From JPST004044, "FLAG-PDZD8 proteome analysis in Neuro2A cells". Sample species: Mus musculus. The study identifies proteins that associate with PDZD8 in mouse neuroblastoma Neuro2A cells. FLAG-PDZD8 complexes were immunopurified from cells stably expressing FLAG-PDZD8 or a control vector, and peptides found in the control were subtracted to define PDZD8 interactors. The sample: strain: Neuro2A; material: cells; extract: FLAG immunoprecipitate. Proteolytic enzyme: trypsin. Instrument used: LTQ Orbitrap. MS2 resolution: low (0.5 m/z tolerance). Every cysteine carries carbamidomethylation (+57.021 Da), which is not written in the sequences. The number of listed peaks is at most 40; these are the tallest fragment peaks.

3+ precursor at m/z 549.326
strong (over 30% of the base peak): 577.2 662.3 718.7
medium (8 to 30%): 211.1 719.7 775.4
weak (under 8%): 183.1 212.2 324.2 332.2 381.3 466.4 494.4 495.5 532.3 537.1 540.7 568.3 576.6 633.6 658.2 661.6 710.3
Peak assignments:
  183.1 a2
  211.1 b2
  324.2 b3
  332.2 y3
  381.3 b4
  466.4 a5
  494.4 b5
  495.5 b5 M+1
  577.2 y10^2+
  633.6 y11^2+
  662.3 y12^2+
  718.7 y13^2+
  775.4 y14^2+
Matches: {"PLLGLPPRVEIEANK": "almost certain"}
Modifications: none
Monoisotopic mass: 1644.9563 Da
Bond coverage: 6 of 14
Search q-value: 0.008
Taxon: Mus musculus
Order not shown by the fragments: P6-E12, A13-K15